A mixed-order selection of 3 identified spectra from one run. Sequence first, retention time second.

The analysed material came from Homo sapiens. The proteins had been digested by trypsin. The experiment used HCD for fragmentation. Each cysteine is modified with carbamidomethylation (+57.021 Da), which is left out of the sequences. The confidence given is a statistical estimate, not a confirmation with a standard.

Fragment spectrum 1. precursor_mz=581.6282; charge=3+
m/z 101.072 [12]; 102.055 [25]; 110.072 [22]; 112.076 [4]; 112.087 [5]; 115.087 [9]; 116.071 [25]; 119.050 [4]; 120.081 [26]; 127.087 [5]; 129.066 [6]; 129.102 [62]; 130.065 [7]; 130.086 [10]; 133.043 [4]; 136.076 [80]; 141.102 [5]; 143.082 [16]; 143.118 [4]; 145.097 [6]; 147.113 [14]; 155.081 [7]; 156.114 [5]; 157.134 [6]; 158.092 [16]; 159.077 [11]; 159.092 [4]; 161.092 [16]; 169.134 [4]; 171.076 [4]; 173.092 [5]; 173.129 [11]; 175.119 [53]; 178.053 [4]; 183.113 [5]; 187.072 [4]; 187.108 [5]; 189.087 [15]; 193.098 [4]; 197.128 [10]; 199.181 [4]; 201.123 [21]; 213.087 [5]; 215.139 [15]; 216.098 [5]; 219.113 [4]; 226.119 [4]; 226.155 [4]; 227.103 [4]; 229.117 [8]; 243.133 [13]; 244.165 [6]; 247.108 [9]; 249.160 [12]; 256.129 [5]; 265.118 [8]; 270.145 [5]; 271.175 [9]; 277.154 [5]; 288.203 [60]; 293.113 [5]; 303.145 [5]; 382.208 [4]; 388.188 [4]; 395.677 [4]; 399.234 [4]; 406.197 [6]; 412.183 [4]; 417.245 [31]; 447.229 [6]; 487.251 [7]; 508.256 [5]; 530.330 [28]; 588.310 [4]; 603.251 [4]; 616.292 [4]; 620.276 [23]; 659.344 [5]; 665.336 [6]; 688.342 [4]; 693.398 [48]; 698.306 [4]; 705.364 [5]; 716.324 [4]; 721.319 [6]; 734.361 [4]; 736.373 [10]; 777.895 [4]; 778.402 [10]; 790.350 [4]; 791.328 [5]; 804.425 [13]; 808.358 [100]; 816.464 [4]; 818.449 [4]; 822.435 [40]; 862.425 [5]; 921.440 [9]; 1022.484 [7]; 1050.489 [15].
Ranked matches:
1. STYRGQDIEYIEIR (secure)
Peak labels:
- 101.072: immonium Q
- 102.055: immonium E
- 112.087: immonium R-NH3
- 136.076: immonium Y
- 158.092: y1-NH3
- 161.092: a2
- 171.076: b2-H2O
- 175.119: y1
- 189.087: b2
- 201.123: DI-CO internal
- 215.139: IE-CO internal
- 229.117: DI internal
- 243.133: IE internal
- 247.108: TY-H2O internal
- 249.160: YI-CO internal
- 265.118: TY internal
- 271.175: y2-NH3
- 277.154: YI internal
- 288.203: y2
- 293.113: EY internal
- 388.188: IEY-H2O internal
- 395.677: b7-H2O 2+
- 399.234: y3-H2O
- 406.197: IEY internal
- 417.245: y3
- 508.256: b4
- 530.330: y4
- 693.398: y5
- 777.895: y12 2+
- 790.350: b7-H2O
- 791.328: b7-NH3
- 804.425: y6-H2O
- 808.358: b7
- 822.435: y6
- 921.440: b8
- 1022.484: a9
- 1050.489: b9
Retention time: 74.6 min

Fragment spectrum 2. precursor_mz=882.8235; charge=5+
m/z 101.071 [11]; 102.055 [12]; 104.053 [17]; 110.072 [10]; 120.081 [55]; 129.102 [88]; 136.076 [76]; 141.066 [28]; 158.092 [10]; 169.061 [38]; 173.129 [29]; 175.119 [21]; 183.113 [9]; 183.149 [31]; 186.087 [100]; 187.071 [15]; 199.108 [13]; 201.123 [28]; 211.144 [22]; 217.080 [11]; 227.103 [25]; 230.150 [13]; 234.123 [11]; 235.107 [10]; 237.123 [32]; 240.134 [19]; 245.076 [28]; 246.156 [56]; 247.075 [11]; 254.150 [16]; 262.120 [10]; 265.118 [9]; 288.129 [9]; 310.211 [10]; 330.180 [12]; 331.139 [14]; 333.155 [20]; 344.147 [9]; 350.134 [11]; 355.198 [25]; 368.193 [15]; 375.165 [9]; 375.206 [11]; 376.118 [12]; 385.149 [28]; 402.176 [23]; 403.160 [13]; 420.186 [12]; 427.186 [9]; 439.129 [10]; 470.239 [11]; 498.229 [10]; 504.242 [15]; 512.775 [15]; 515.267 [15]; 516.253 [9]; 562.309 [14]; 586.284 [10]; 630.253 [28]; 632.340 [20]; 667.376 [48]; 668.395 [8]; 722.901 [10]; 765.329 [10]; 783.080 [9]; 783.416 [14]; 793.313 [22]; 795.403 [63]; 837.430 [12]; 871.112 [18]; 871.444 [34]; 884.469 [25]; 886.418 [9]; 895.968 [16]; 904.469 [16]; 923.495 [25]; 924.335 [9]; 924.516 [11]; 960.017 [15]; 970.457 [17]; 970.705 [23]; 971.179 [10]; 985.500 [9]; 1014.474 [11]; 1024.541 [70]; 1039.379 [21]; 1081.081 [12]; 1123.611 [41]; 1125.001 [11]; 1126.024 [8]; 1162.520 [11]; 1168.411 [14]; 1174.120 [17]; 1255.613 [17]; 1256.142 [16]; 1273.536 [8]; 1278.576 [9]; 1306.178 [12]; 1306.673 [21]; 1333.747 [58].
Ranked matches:
1. ANFSLPEKCDYMDEVTYGELEKEEAQPIVTKYKEEAR (secure)
Peak labels:
- 101.071: immonium Q
- 102.055: immonium E
- 104.053: immonium M
- 120.081: immonium F
- 136.076: immonium Y
- 158.092: a2
- 169.061: b2-NH3
- 173.129: SL-CO internal
- 175.119: y1
- 183.113: SL-H2O internal
- 183.149: LP-CO internal
- 186.087: b2
- 187.071: GE internal
- 199.108: PE-CO internal
- 201.123: SL internal
- 211.144: LP internal
- 217.080: DE-CO internal
- 227.103: PE internal
- 230.150: TK internal
- 234.123: NF-CO internal
- 235.107: FS internal
- 237.123: TY-CO internal
- 245.076: DE internal
- 246.156: y2
- 247.075: MD internal
- 262.120: NF internal
- 265.118: TY internal
- 310.211: PIV internal
- 333.155: b3
- 344.147: DEV internal
- 350.134: YGE internal
- 355.198: PEK internal
- 375.206: y9 3+
- 376.118: MDE internal
- 402.176: b4-H2O
- 403.160: b4-NH3
- 420.186: b4
- 439.129: CDY internal
- 504.242: y4
- 512.775: y8 2+
- 515.267: b5-H2O
- 562.309: y9 2+
- 630.253: PEKCD internal
- 632.340: y5
- 667.376: y11 2+
- 722.901: y12-NH3 2+
- 783.080: y20 3+
- 783.416: y20 3+ 13C
- 795.403: y6
- 837.430: y21 3+
- 871.112: y22 3+
- 871.444: y22 3+ 13C
- 895.968: y15 2+
- 923.495: y7
- 960.017: y16 2+
- 985.500: y25 3+
- 1024.541: y8
- 1081.081: y18 2+
- 1123.611: y9
- 1162.520: b10
- 1174.120: y20 2+
- 1306.178: y22 2+
- 1306.673: y22 2+ 13C
- 1333.747: y11
Retention time: 147.4 min

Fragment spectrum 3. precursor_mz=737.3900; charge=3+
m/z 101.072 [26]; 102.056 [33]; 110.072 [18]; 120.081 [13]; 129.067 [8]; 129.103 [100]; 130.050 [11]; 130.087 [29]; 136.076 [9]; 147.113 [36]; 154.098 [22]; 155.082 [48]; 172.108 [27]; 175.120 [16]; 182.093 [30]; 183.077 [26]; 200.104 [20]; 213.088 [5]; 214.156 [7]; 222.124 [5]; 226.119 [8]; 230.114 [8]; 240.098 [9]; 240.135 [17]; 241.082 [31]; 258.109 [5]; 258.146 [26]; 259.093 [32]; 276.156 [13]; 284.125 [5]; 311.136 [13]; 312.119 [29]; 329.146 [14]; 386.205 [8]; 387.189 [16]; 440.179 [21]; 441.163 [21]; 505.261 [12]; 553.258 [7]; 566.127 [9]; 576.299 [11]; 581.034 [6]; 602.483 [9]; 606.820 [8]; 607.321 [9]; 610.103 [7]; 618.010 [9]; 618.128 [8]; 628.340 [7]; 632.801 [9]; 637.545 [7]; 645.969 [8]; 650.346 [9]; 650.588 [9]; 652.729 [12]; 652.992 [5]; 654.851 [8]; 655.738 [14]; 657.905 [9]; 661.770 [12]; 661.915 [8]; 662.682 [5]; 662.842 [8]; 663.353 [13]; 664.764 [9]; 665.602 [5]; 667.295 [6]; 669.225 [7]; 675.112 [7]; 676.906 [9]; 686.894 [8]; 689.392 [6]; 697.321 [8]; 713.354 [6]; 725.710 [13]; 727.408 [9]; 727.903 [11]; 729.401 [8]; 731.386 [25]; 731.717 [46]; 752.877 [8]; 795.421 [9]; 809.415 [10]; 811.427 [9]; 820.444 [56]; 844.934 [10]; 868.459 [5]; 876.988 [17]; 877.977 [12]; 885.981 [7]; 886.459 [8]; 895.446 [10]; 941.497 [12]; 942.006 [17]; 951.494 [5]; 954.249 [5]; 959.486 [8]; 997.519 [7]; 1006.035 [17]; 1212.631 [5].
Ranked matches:
1. QAEEIGEKLHRTELATQEK (probable)
Peak labels:
- 101.072: a1
- 102.056: immonium E
- 110.072: immonium H
- 129.103: y1-H2O
- 130.087: y1-NH3
- 147.113: y1
- 172.108: a2
- 182.093: b2-H2O
- 183.077: b2-NH3
- 200.104: b2
- 230.114: TQ internal
- 240.098: QE-H2O internal
- 241.082: EE-H2O internal
- 258.109: QE internal
- 258.146: y2-H2O
- 259.093: EE internal
- 276.156: y2
- 311.136: b3-H2O
- 312.119: b3-NH3
- 329.146: b3
- 386.205: y3-H2O
- 387.189: y3-NH3
- 440.179: b4-H2O
- 441.163: b4-NH3
- 505.261: y4
- 553.258: b5-H2O
- 576.299: y5
- 606.820: y10 2+
- 607.321: y10 2+ 13C
- 654.851: y11-NH3 2+
- 663.353: y11 2+
- 689.392: y6
- 727.408: y12 2+
- 727.903: y12 2+ 13C
- 731.386: prec-H2O 3+
- 731.717: prec-NH3 3+
- 752.877: b13-NH3 2+
- 809.415: b14-NH3 2+
- 811.427: y14-H2O 2+
- 820.444: y14 2+
- 844.934: b15-NH3 2+
- 868.459: y15-NH3 2+
- 876.988: y15 2+
- 895.446: b16-NH3 2+
- 941.497: y16 2+
- 942.006: y16 2+ 13C
- 959.486: b17-NH3 2+
- 997.519: y17-NH3 2+
- 1006.035: y17 2+
- 1212.631: y10
Retention time: 13.2 min